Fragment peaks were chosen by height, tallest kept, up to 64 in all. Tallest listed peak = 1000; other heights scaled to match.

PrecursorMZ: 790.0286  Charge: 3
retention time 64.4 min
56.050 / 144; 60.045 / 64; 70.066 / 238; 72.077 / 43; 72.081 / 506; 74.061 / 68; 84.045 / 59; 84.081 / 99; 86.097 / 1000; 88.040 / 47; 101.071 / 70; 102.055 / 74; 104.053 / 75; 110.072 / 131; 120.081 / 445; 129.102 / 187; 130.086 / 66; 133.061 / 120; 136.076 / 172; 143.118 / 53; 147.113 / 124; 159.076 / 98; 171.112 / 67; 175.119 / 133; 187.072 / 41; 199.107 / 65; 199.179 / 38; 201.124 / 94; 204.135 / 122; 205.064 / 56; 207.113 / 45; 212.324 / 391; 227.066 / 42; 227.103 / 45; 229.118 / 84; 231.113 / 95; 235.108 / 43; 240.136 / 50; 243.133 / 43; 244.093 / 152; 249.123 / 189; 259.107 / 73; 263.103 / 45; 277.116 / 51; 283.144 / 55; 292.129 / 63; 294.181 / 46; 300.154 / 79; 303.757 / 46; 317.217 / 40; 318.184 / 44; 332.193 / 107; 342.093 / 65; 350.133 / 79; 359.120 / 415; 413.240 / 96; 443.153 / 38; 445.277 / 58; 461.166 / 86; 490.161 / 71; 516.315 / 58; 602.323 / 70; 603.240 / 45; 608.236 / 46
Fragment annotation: 147.113 y1 +K; 74.061 y1²⁺; 204.135 y2 +G; 317.217 y3 +L; 602.323 y6 +GNN; 277.116 b2 +EF; 129.102 y1-H2O; 130.086 y1-NH3; 259.107 b2-H2O; 461.166 b4-H2O; 608.236 b5-H2O; 102.055 a1; 249.123 a2; 292.129 SFG internal; 350.133 FSD internal; 60.045 imm. S; 84.045 imm. E-H2O; 84.081 imm. K-NH3; 86.097 imm. L/I; 88.040 imm. D; 104.053 imm. M; 120.081 imm. F
Sequence: EFSDFLSFGIM(ox)GSGSSTGNNLGK (possible, 60%)

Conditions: Sample: Fructobacillus tropaeoli. Recorded for this sample: strain: CRL 2034; material: cell-free extract; medium: MRSf; time: 24 h growth; extract: size-exclusion chromatography selenium peak fraction, trypsin digest. Digestion was done with trypsin. Acquisition details: instrument Q Exactive HF, fragmentation HCD.